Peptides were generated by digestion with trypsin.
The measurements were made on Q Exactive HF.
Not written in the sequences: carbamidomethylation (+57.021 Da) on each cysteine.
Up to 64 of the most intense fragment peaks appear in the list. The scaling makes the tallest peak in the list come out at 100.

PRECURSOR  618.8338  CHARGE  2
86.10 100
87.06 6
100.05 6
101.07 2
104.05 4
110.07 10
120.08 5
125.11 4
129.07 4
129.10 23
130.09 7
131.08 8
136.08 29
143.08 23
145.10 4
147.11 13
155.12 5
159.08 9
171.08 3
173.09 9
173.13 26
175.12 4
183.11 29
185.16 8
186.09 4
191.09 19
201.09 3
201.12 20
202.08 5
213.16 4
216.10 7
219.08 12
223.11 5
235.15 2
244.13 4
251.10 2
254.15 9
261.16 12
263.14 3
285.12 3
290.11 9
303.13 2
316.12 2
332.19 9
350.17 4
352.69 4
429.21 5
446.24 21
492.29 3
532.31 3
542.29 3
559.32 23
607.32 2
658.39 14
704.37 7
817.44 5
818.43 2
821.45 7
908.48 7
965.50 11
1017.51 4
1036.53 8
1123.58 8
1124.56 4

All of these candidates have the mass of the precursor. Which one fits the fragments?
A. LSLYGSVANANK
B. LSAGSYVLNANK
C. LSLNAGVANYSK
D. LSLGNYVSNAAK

Answer: B
Matched ions (b and y): 7 for A, 12 for B, 4 for C and 4 for D.

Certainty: 0.99
Labelled peaks: 147.11 (y1) | 261.16 (y2) | 332.19 (y3) | 446.24 (y4) | 559.32 (y5) | 658.39 (y6) | 821.45 (y7) | 908.48 (y8) | 965.50 (y9) | 1036.53 (y10) | 1123.58 (y11) | 201.12 (b2) | 129.10 (y1-H2O) | 130.09 (y1-NH3) | 244.13 (y2-NH3) | 429.21 (y4-NH3) | 542.29 (y5-NH3) | 183.11 (b2-H2O) | 254.15 (b3-H2O) | 173.13 (a2) | 101.07 (internal AG-CO) | 129.07 (internal AG) | 131.08 (internal SA-CO) | 159.08 (internal SA) | 185.16 (internal VL-CO) | 186.09 (internal NA) | 213.16 (internal VL) | 216.10 (internal SAG) | 223.11 (internal SY-CO) | 235.15 (internal YV-CO) | 251.10 (internal SY) | 263.14 (internal YV) | 303.13 (internal SAGS) | 350.17 (internal SYV) | 86.10 (imm. L/I) | 87.06 (imm. N) | 136.08 (imm. Y)